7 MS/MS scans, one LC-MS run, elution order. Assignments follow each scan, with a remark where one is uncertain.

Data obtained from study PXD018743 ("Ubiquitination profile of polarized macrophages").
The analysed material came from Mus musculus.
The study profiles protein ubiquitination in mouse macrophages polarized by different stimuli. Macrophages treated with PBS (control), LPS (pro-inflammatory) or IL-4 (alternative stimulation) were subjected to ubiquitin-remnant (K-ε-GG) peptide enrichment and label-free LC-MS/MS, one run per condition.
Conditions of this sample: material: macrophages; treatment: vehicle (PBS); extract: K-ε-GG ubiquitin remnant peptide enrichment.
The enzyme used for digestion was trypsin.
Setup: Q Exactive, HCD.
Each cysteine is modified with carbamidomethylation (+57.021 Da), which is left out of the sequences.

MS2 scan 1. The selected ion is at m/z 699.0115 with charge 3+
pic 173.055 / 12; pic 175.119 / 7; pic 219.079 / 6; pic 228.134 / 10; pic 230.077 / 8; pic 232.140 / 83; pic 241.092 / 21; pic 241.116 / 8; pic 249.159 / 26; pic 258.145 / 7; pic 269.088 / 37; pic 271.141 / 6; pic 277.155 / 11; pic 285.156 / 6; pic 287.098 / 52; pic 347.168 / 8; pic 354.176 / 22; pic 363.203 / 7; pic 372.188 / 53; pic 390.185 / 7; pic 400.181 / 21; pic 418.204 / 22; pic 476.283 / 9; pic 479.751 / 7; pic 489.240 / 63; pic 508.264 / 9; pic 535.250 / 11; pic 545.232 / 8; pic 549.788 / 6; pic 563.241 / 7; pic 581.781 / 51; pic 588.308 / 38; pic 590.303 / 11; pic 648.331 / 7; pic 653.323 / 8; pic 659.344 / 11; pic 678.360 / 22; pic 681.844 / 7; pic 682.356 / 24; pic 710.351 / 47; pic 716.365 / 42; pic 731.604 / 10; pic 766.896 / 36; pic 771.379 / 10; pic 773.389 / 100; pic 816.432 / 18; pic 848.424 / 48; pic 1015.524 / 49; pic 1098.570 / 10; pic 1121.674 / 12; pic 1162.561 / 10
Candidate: GDGGIYIGSIM[Oxidation]K[GG]GGAVAADGR
Estimated probability: 0.99
Lower-ranked matches: none
Precursor mass error: -1.8 ppm | Explained intensity: 80% | Order not fixed by the main ion series: G1-D2, S9-I10
What each peak is:
pic 173.055 / 12 (b2); pic 175.119 / 7 (y1); pic 219.079 / 6 (?); pic 228.134 / 10 (internal GGI); pic 230.077 / 8 (b3); pic 232.140 / 83 (y2); pic 241.092 / 21 (?); pic 241.116 / 8 (?); pic 249.159 / 26 (internal IY-CO); pic 258.145 / 7 (internal IGS); pic 269.088 / 37 (b4-H2O); pic 271.141 / 6 (?); pic 277.155 / 11 (internal IY); pic 285.156 / 6 (internal GGAV); pic 287.098 / 52 (b4); pic 347.168 / 8 (y3); pic 354.176 / 22 (?); pic 363.203 / 7 (?); pic 372.188 / 53 (a5); pic 390.185 / 7 (?); pic 400.181 / 21 (b5); pic 418.204 / 22 (y4); pic 476.283 / 9 (?); pic 479.751 / 7 (?); pic 489.240 / 63 (y5); pic 508.264 / 9 (y10++); pic 535.250 / 11 (a6); pic 545.232 / 8 (b6-H2O); pic 549.788 / 6 (y11-CH4SO++); pic 563.241 / 7 (b6); pic 581.781 / 51 (y11++); pic 588.308 / 38 (y6); pic 590.303 / 11 (?); pic 648.331 / 7 (?); pic 653.323 / 8 (?); pic 659.344 / 11 (y7); pic 678.360 / 22 (?); pic 681.844 / 7 (y13++); pic 682.356 / 24 (?); pic 710.351 / 47 (y14++); pic 716.365 / 42 (y8); pic 731.604 / 10 (?); pic 766.896 / 36 (y15++); pic 771.379 / 10 (?); pic 773.389 / 100 (y9); pic 816.432 / 18 (?); pic 848.424 / 48 (y16++); pic 1015.524 / 49 (y10); pic 1098.570 / 10 (?); pic 1121.674 / 12 (?); pic 1162.561 / 10 (y11)

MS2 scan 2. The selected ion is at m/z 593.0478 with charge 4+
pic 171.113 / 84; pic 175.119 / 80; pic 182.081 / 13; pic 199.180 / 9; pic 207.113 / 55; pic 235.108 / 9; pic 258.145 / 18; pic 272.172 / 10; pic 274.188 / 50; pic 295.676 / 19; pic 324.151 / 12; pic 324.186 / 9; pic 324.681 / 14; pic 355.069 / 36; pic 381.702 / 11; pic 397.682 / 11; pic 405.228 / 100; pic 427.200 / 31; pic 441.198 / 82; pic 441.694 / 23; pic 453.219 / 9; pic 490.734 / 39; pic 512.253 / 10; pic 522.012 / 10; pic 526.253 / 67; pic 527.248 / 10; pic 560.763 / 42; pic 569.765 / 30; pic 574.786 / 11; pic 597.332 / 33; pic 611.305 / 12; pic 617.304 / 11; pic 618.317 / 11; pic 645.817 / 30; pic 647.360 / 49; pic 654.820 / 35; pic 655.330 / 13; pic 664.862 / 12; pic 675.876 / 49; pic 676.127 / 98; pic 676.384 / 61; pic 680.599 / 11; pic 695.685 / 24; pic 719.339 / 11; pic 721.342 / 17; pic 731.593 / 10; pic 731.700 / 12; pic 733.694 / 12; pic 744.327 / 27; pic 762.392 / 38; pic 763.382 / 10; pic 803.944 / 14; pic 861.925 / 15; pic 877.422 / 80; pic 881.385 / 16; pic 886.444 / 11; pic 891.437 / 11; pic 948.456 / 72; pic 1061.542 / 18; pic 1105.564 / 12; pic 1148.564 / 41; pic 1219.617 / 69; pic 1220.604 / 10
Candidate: AVSFSHDGLHVASLADDK[GG]MVR
Estimated probability: 0.99
Lower-ranked matches: none
Precursor mass error: +1.1 ppm | Explained intensity: 53% | Order not fixed by the main ion series: A1-V2, F4-D7, G8-H10
What each peak is:
pic 171.113 / 84 (b2); pic 175.119 / 80 (y1); pic 182.081 / 13 (?); pic 199.180 / 9 (?); pic 207.113 / 55 (internal SF-CO); pic 235.108 / 9 (internal SF); pic 258.145 / 18 (b3); pic 272.172 / 10 (?); pic 274.188 / 50 (y2); pic 295.676 / 19 (?); pic 324.151 / 12 (?); pic 324.186 / 9 (y4++); pic 324.681 / 14 (?); pic 355.069 / 36 (?); pic 381.702 / 11 (y5++); pic 397.682 / 11 (?); pic 405.228 / 100 (y3); pic 427.200 / 31 (?); pic 441.198 / 82 (?); pic 441.694 / 23 (?); pic 453.219 / 9 (?); pic 490.734 / 39 (?); pic 512.253 / 10 (?); pic 522.012 / 10 (?); pic 526.253 / 67 (b10++); pic 527.248 / 10 (?); pic 560.763 / 42 (?); pic 569.765 / 30 (?); pic 574.786 / 11 (y9++); pic 597.332 / 33 (?); pic 611.305 / 12 (b12++); pic 617.304 / 11 (?); pic 618.317 / 11 (?); pic 645.817 / 30 (b13-H2O++); pic 647.360 / 49 (y4); pic 654.820 / 35 (b13++); pic 655.330 / 13 (?); pic 664.862 / 12 (?); pic 675.876 / 49 (?); pic 676.127 / 98 (?); pic 676.384 / 61 (?); pic 680.599 / 11 (?); pic 695.685 / 24 (?); pic 719.339 / 11 (?); pic 721.342 / 17 (?); pic 731.593 / 10 (?); pic 731.700 / 12 (?); pic 733.694 / 12 (y19+++); pic 744.327 / 27 (b7); pic 762.392 / 38 (y5); pic 763.382 / 10 (?); pic 803.944 / 14 (?); pic 861.925 / 15 (?); pic 877.422 / 80 (y6); pic 881.385 / 16 (?); pic 886.444 / 11 (?); pic 891.437 / 11 (?); pic 948.456 / 72 (y7); pic 1061.542 / 18 (y8); pic 1105.564 / 12 (?); pic 1148.564 / 41 (y9); pic 1219.617 / 69 (y10); pic 1220.604 / 10 (?)

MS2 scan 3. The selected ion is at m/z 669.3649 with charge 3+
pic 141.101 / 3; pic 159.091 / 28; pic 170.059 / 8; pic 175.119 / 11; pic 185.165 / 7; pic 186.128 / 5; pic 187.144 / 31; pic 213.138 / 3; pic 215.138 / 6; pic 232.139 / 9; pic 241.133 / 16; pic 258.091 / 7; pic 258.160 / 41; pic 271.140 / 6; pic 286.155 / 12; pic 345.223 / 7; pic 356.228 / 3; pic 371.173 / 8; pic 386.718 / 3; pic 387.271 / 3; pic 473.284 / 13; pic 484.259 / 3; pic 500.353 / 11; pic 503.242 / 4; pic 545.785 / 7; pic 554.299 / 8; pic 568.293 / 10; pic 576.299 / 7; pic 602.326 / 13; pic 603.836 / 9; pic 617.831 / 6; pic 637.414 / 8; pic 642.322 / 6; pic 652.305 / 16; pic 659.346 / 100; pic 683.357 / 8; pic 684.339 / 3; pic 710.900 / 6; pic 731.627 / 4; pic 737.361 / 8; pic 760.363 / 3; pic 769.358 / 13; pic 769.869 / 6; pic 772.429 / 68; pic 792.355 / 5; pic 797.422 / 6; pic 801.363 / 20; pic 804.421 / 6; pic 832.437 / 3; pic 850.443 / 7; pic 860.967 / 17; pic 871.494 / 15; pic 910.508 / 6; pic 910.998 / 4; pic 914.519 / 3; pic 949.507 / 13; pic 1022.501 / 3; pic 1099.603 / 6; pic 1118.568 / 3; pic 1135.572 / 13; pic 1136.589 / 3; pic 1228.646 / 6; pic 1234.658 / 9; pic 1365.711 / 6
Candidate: WVLK[GG]HEDLVLGEQIGR
Estimated probability: 0.99
Lower-ranked matches: none
Precursor mass error: -0.8 ppm | Explained intensity: 61% | Order not fixed by the main ion series: none
What each peak is:
pic 141.101 / 3 (?); pic 159.091 / 28 (immonium W); pic 170.059 / 8 (?); pic 175.119 / 11 (y1); pic 185.165 / 7 (?); pic 186.128 / 5 (?); pic 187.144 / 31 (?); pic 213.138 / 3 (?); pic 215.138 / 6 (?); pic 232.139 / 9 (y2); pic 241.133 / 16 (?); pic 258.091 / 7 (?); pic 258.160 / 41 (a2); pic 271.140 / 6 (?); pic 286.155 / 12 (b2); pic 345.223 / 7 (y3); pic 356.228 / 3 (internal LK[GG]); pic 371.173 / 8 (?); pic 386.718 / 3 (y7++); pic 387.271 / 3 (?); pic 473.284 / 13 (y4); pic 484.259 / 3 (?); pic 500.353 / 11 (?); pic 503.242 / 4 (b7-NH3++); pic 545.785 / 7 (?); pic 554.299 / 8 (?); pic 568.293 / 10 (b8++); pic 576.299 / 7 (?); pic 602.326 / 13 (y5); pic 603.836 / 9 (?); pic 617.831 / 6 (b9++); pic 637.414 / 8 (?); pic 642.322 / 6 (y6-NH3); pic 652.305 / 16 (?); pic 659.346 / 100 (y6); pic 683.357 / 8 (y12++); pic 684.339 / 3 (?); pic 710.900 / 6 (?); pic 731.627 / 4 (?); pic 737.361 / 8 (?); pic 760.363 / 3 (?); pic 769.358 / 13 (?); pic 769.869 / 6 (?); pic 772.429 / 68 (y7); pic 792.355 / 5 (?); pic 797.422 / 6 (?); pic 801.363 / 20 (?); pic 804.421 / 6 (y13++); pic 832.437 / 3 (?); pic 850.443 / 7 (?); pic 860.967 / 17 (y14++); pic 871.494 / 15 (y8); pic 910.508 / 6 (y15++); pic 910.998 / 4 (?); pic 914.519 / 3 (?); pic 949.507 / 13 (?); pic 1022.501 / 3 (b7); pic 1099.603 / 6 (y10); pic 1118.568 / 3 (b8-NH3); pic 1135.572 / 13 (b8); pic 1136.589 / 3 (?); pic 1228.646 / 6 (y11); pic 1234.658 / 9 (b9); pic 1365.711 / 6 (y12)

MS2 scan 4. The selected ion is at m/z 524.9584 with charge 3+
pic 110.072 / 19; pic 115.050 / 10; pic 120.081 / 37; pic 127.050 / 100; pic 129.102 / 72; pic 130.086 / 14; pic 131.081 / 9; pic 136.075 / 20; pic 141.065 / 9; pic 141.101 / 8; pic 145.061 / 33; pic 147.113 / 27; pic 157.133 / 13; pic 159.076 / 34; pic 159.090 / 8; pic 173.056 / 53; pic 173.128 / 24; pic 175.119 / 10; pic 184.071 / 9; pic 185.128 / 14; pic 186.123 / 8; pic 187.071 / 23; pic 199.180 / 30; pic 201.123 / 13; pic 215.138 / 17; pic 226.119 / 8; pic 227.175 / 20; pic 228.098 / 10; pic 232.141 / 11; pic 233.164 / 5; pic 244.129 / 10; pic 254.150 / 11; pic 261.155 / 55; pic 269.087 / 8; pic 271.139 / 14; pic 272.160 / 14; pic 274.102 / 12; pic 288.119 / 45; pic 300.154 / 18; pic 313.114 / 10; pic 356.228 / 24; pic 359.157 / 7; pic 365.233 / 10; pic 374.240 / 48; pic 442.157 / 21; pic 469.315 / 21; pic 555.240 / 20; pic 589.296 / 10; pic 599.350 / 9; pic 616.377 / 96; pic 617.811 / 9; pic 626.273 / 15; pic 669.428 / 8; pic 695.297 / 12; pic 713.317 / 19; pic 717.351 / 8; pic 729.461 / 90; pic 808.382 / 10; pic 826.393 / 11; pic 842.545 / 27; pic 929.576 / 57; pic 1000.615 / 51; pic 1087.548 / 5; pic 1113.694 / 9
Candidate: GDTGEIASLLK[GG]LNK
Estimated probability: 0.99
Lower-ranked matches: none
Precursor mass error: +0.9 ppm | Explained intensity: 73% | Order not fixed by the main ion series: G1-D2, G4-E5
What each peak is:
pic 110.072 / 19 (?); pic 115.050 / 10 (?); pic 120.081 / 37 (?); pic 127.050 / 100 (?); pic 129.102 / 72 (y1-H2O); pic 130.086 / 14 (y1-NH3); pic 131.081 / 9 (y2++); pic 136.075 / 20 (?); pic 141.065 / 9 (internal TG-H2O); pic 141.101 / 8 (?); pic 145.061 / 33 (a2); pic 147.113 / 27 (y1); pic 157.133 / 13 (internal IA-CO); pic 159.076 / 34 (internal TG); pic 159.090 / 8 (?); pic 173.056 / 53 (b2); pic 173.128 / 24 (internal SL-CO); pic 175.119 / 10 (?); pic 184.071 / 9 (?); pic 185.128 / 14 (internal IA); pic 186.123 / 8 (?); pic 187.071 / 23 (internal GE); pic 199.180 / 30 (internal LL-CO); pic 201.123 / 13 (internal SL); pic 215.138 / 17 (?); pic 226.119 / 8 (?); pic 227.175 / 20 (internal LL); pic 228.098 / 10 (?); pic 232.141 / 11 (?); pic 233.164 / 5 (?); pic 244.129 / 10 (y2-NH3); pic 254.150 / 11 (internal IAS-H2O); pic 261.155 / 55 (y2); pic 269.087 / 8 (?); pic 271.139 / 14 (?); pic 272.160 / 14 (internal IAS); pic 274.102 / 12 (b3); pic 288.119 / 45 (internal TGE); pic 300.154 / 18 (internal GEI); pic 313.114 / 10 (b4-H2O); pic 356.228 / 24 (y3-H2O); pic 359.157 / 7 (?); pic 365.233 / 10 (y5++); pic 374.240 / 48 (y3); pic 442.157 / 21 (b5-H2O); pic 469.315 / 21 (internal LLK[GG]); pic 555.240 / 20 (b6-H2O); pic 589.296 / 10 (?); pic 599.350 / 9 (y4-NH3); pic 616.377 / 96 (y4); pic 617.811 / 9 (?); pic 626.273 / 15 (b7-H2O); pic 669.428 / 8 (?); pic 695.297 / 12 (?); pic 713.317 / 19 (?); pic 717.351 / 8 (?); pic 729.461 / 90 (y5); pic 808.382 / 10 (?); pic 826.393 / 11 (b9-H2O); pic 842.545 / 27 (y6); pic 929.576 / 57 (y7); pic 1000.615 / 51 (y8); pic 1087.548 / 5 (?); pic 1113.694 / 9 (y9)

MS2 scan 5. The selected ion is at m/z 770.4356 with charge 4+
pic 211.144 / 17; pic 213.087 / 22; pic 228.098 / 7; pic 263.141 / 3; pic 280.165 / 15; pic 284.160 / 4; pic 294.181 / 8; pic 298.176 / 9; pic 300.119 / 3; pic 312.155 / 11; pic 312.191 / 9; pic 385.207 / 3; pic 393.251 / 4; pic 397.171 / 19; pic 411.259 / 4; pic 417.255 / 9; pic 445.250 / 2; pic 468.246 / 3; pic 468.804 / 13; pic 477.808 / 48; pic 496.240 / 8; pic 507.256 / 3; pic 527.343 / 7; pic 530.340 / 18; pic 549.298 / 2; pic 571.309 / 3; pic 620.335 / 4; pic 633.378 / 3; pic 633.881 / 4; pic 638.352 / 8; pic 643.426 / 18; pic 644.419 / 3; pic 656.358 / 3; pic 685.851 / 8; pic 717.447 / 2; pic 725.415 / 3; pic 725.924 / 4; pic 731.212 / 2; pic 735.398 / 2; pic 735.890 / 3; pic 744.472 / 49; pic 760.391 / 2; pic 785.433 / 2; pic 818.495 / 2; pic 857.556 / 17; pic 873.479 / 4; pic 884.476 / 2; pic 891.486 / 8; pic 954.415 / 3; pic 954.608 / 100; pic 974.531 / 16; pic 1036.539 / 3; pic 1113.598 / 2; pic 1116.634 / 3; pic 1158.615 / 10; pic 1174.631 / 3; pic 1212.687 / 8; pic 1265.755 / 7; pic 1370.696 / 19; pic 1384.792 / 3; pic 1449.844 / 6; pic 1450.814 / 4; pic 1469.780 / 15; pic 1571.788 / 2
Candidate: ASSPISLPPVTHLDLTPSPDVPLTILK[GG]R
Estimated probability: 0.90
Lower-ranked matches: none
Precursor mass error: +0.3 ppm | Explained intensity: 74% | Order not fixed by the main ion series: A1-L7, P8-T16, P17-S18, P19-D20, K27-R28
What each peak is:
pic 211.144 / 17 (internal PI); pic 213.087 / 22 (internal PD); pic 228.098 / 7 (b3-H2O); pic 263.141 / 3 (?); pic 280.165 / 15 (internal SPI-H2O); pic 284.160 / 4 (?); pic 294.181 / 8 (internal PPV); pic 298.176 / 9 (internal SPI); pic 300.119 / 3 (internal SPD); pic 312.155 / 11 (internal PDV); pic 312.191 / 9 (internal LTP); pic 385.207 / 3 (internal SSPI); pic 393.251 / 4 (?); pic 397.171 / 19 (internal PSPD); pic 411.259 / 4 (internal PISL); pic 417.255 / 9 (y2); pic 445.250 / 2 (?); pic 468.246 / 3 (?); pic 468.804 / 13 (y7-H2O++); pic 477.808 / 48 (y7++); pic 496.240 / 8 (internal PSPDV); pic 507.256 / 3 (?); pic 527.343 / 7 (y8++); pic 530.340 / 18 (y3); pic 549.298 / 2 (?); pic 571.309 / 3 (?); pic 620.335 / 4 (?); pic 633.378 / 3 (y10++); pic 633.881 / 4 (y10++ M+1); pic 638.352 / 8 (b7-H2O); pic 643.426 / 18 (y4); pic 644.419 / 3 (?); pic 656.358 / 3 (b7); pic 685.851 / 8 (?); pic 717.447 / 2 (?); pic 725.415 / 3 (y12++); pic 725.924 / 4 (?); pic 731.212 / 2 (?); pic 735.398 / 2 (b8-H2O); pic 735.890 / 3 (?); pic 744.472 / 49 (y5); pic 760.391 / 2 (?); pic 785.433 / 2 (?); pic 818.495 / 2 (?); pic 857.556 / 17 (y6); pic 873.479 / 4 (?); pic 884.476 / 2 (?); pic 891.486 / 8 (?); pic 954.415 / 3 (?); pic 954.608 / 100 (y7); pic 974.531 / 16 (?); pic 1036.539 / 3 (?); pic 1113.598 / 2 (?); pic 1116.634 / 3 (?); pic 1158.615 / 10 (?); pic 1174.631 / 3 (?); pic 1212.687 / 8 (?); pic 1265.755 / 7 (y10); pic 1370.696 / 19 (?); pic 1384.792 / 3 (?); pic 1449.844 / 6 (y12); pic 1450.814 / 4 (?); pic 1469.780 / 15 (?); pic 1571.788 / 2 (?)

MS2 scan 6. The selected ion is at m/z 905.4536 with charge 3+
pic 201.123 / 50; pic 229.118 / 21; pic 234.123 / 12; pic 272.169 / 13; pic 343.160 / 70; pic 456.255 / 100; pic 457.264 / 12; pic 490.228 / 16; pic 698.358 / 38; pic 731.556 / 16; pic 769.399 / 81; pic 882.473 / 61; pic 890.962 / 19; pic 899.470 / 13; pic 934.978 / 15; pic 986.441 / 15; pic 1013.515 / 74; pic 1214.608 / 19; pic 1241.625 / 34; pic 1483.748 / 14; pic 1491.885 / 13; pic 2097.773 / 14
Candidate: DLNFLEDSPSLK[GG]DIMLANQPSPR
Estimated probability: 0.99
Lower-ranked matches: none
Precursor mass error: +0.3 ppm | Explained intensity: 82% | Order not fixed by the main ion series: D1-L2, L5-S8, P9-L11, D13-I14, N18-Q19, P20-S21, P22-R23
What each peak is:
pic 201.123 / 50 (a2); pic 229.118 / 21 (b2); pic 234.123 / 12 (?); pic 272.169 / 13 (y2); pic 343.160 / 70 (b3); pic 456.255 / 100 (y4); pic 457.264 / 12 (?); pic 490.228 / 16 (b4); pic 698.358 / 38 (y6); pic 731.556 / 16 (?); pic 769.399 / 81 (y7); pic 882.473 / 61 (y8); pic 890.962 / 19 (y15++); pic 899.470 / 13 (?); pic 934.978 / 15 (?); pic 986.441 / 15 (?); pic 1013.515 / 74 (y9); pic 1214.608 / 19 (?); pic 1241.625 / 34 (y11); pic 1483.748 / 14 (y12); pic 1491.885 / 13 (?); pic 2097.773 / 14 (?)

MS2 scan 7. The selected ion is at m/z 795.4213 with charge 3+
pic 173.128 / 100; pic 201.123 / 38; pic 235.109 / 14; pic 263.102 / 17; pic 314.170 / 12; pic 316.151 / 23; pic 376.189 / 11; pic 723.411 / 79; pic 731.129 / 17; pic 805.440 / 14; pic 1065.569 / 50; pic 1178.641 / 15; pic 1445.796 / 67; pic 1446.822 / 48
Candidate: TVDFLEAYPGILGQK[GG]FLGSSK
Estimated probability: 0.60
Lower-ranked matches: TVDFLEAYPGILGQKFLGSSK[GG] 0.30
Same sequence; the site is what is uncertain.
What each peak is for the first candidate:
pic 173.128 / 100 (a2); pic 201.123 / 38 (b2); pic 235.109 / 14 (internal AY); pic 263.102 / 17 (internal DF); pic 314.170 / 12 (internal LEA); pic 316.151 / 23 (b3); pic 376.189 / 11 (internal DFL); pic 723.411 / 79 (y13++); pic 731.129 / 17 (?); pic 805.440 / 14 (?); pic 1065.569 / 50 (y9); pic 1178.641 / 15 (y10); pic 1445.796 / 67 (y13); pic 1446.822 / 48 (?)